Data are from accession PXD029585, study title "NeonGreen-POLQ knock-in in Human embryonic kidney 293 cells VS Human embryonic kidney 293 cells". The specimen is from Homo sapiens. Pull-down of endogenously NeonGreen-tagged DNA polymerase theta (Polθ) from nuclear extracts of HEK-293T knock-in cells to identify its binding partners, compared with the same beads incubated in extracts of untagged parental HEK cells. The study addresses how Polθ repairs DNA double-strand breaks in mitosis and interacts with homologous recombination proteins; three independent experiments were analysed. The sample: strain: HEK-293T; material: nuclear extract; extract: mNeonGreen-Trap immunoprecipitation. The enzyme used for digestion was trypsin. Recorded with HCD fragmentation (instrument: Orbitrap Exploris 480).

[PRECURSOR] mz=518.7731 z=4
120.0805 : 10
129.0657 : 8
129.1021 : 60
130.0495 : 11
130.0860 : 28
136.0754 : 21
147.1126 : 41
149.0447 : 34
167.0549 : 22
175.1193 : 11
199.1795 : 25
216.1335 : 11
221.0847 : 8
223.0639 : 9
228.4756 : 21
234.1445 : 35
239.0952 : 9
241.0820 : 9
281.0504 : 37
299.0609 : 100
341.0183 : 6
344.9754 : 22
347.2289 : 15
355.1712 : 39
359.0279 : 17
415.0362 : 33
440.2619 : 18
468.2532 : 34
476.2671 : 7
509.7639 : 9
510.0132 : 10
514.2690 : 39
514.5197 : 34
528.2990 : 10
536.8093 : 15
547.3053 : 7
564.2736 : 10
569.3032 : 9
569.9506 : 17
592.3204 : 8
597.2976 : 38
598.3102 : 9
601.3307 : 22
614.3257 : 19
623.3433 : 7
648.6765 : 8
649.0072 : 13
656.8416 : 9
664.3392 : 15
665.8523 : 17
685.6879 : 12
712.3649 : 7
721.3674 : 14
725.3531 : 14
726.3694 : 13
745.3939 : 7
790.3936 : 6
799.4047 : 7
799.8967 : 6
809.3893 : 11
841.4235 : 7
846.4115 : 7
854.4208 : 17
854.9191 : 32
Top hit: QSRLEQEEQQRLAELSK (99%)
Mods: none
Elemental formula: C85H146N28O32
Calculated monoisotopic mass: 2071.0658 Da
Explained intensity: 50%
Backbone bonds with an ion: 10 of 16
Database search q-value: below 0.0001
Protein's organism: Homo sapiens
Precursor neutral mass: 2071.063 Da
Residues the ladder does not order: S2-E5, Q9-L12
Interpreted peaks: 129.10 [y1-H2O], 130.09 [y1-NH3], 147.11 [y1], 216.13 [y2-H2O], 234.14 [y2], 347.23 [y3], 355.17 [b3-NH3], 468.25 [b4-NH3], 476.27 [y4], 514.27 [precursor-H2O++++], 514.52 [precursor-NH3++++], 528.30 [y9-NH3++], 536.81 [y9++], 547.31 [y5], 592.32 [y10-H2O++], 597.30 [b5-NH3], 601.33 [y10++], 614.33 [b5], 648.68 [y16+++], 649.01 [y16+++ 13C], 656.84 [y11-H2O++], 665.85 [y11++], 721.37 [y12-NH3++], 725.35 [b6-NH3], 790.39 [b13-NH3++], 854.42 [b14-H2O++], 854.92 [b14-NH3++]